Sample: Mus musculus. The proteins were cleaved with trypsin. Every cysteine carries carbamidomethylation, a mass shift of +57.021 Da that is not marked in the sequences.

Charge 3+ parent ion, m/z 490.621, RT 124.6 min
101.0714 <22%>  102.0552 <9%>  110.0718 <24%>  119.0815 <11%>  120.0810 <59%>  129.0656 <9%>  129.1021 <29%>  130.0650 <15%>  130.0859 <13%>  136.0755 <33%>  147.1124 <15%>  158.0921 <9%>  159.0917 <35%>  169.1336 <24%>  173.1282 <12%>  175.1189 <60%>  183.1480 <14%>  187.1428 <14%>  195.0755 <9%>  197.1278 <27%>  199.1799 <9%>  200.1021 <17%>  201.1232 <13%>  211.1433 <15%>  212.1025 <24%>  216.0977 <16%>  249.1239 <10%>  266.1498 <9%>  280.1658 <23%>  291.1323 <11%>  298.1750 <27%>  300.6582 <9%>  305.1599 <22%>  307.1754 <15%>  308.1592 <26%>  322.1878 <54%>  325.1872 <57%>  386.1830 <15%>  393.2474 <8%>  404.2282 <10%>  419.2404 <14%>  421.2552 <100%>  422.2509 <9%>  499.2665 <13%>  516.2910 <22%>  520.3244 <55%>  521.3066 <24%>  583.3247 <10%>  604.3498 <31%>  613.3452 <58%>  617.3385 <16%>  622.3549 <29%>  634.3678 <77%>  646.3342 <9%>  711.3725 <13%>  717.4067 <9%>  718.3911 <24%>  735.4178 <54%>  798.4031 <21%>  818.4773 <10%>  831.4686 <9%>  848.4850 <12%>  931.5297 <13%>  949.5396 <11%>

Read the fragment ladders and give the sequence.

Precursor m/z 490.621, charge 3+, neutral mass 1468.841 Da.

In the y series, reading runs from the C-terminus and begins at water plus a proton (19.018):
y1 175.1189: +156.1011 = R
y2 322.1878: +147.0689 = F
y3 421.2552: +99.0674 = V
y4 520.3244: +99.0692 = V
y5 634.3678: +114.0434 = N
y6 735.4178: +101.0500 = T
y8 949.5396: +214.1218 = a gap that could be L/I + T
Intact peptide (MH+) less the final y ion: 520.31 = residues not identified by this step

b ladder, read from the N-terminal end, beginning with a proton (1.007):
b2 212.1025: +211.0952 = a gap that could be N + P
b3 325.1872: +113.0847 = L/I
b5 521.3066: +196.1194 = a gap that could be P + V
b6 622.3549: +101.0483 = T

Given the precursor mass, the b ion at 622.3549 and the y ion at 735.4178 break bonds that are 113.08 apart: L/I

Together the steps give [211.0952 Da]L[196.1194 Da]TLTNVVFR, with each open stretch written as its mass. L stands for leucine or isoleucine, which have the same mass.

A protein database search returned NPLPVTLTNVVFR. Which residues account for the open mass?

The gap of 211.0952 is NP, calculated 211.096.
The gap of 196.1194 is PV, calculated 196.121.
Peptide mass: 1468.840 Da (calculated).

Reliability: high, 99%
Peak labels: 120.0810 -> F immonium; 158.0921 -> y1-NH3; 169.1336 -> internal-PV-CO; 173.1282 -> internal-VT-CO; 175.1189 -> y1; 183.1480 -> internal-PL-CO; 195.0755 -> b2-NH3; 197.1278 -> internal-PV; 201.1232 -> internal-VT; 211.1433 -> internal-PL; 212.1025 -> b2; 216.0977 -> internal-TN; 280.1658 -> internal-PVT-H2O; 298.1750 -> internal-PVT; 305.1599 -> y2-NH3; 307.1754 -> b3-H2O; 308.1592 -> b3-NH3; 322.1878 -> y2; 325.1872 -> b3; 404.2282 -> b4-H2O; 421.2552 -> y3; 516.2910 -> y9-NH3²⁺; 520.3244 -> y4; 521.3066 -> b5; 604.3498 -> b6-H2O; 617.3385 -> y5-NH3; 622.3549 -> b6; 634.3678 -> y5; 717.4067 -> y6-H2O; 718.3911 -> y6-NH3; 735.4178 -> y6; 818.4773 -> b8-H2O; 831.4686 -> y7-NH3; 931.5297 -> y8-H2O; 949.5396 -> y8